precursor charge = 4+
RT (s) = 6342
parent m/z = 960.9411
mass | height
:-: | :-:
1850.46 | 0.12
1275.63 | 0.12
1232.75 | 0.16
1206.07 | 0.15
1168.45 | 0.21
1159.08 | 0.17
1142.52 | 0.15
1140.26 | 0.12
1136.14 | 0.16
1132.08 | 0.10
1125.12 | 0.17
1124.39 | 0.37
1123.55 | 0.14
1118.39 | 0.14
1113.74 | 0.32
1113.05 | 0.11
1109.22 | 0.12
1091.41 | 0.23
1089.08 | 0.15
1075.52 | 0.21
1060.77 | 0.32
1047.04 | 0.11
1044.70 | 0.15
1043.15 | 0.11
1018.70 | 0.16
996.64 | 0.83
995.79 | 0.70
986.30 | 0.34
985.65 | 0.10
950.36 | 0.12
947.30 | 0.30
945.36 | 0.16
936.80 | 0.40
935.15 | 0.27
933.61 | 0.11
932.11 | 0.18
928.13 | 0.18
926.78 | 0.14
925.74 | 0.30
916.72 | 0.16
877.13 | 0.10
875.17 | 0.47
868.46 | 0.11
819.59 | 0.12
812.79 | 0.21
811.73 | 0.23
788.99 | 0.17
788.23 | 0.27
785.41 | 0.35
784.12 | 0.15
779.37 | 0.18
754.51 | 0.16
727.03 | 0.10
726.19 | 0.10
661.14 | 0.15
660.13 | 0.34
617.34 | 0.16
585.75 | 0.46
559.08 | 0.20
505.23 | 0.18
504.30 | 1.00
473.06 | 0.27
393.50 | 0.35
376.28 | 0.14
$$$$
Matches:
1. [Acetyl]-AESSAATQSPSVSSSSSGAEPSALGGGGGS[Phospho]PGAC[Carbamidomethyl]PALGAK[TMT6plex] (98%)
Theoretical neutral mass: 3839.7360 Da; Cleavages seen: 17 of 39; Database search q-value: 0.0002; Taxon: Mus musculus; Observed mass: 3839.735 Da
What each peak is:
| m/z | ion |
|---|---|
| 376.28 | y1 |
| 473.06 | y7^2+ |
| 504.30 | y3 |
| 505.23 | y3 M+1 |
| 559.08 | b6 |
| 585.75 | y10^2+ |
| 617.34 | y4 |
| 660.13 | b7 |
| 661.14 | b7 M+1 |
| 726.19 | y13^2+ |
| 785.41 | y6 |
| 788.23 | b8 |
| 811.73 | y16^2+ |
| 868.46 | y17^2+ |
| 875.17 | b9 |
| 925.74 | b20^2+ |
| 936.80 | parent-H3PO4^4+ |
| 945.36 | y7 |
| 947.30 | y19^2+ or y20-H3PO4^2+ |
| 995.79 | y20^2+ |
| 1047.04 | y22-H3PO4^2+ |
| 1060.77 | y21^2+ |
| 1075.52 | y23-H3PO4^2+ |
| 1124.39 | y23^2+ |
| 1159.08 | y24-H2O^2+ |
| 1168.45 | y24^2+ |
| 1206.07 | y26-H3PO4^2+ |

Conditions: Origin (species): Mus musculus. Protein digestion was performed with trypsin. Fragmentation by CID. Expect fragment mass errors of up to 0.5 m/z.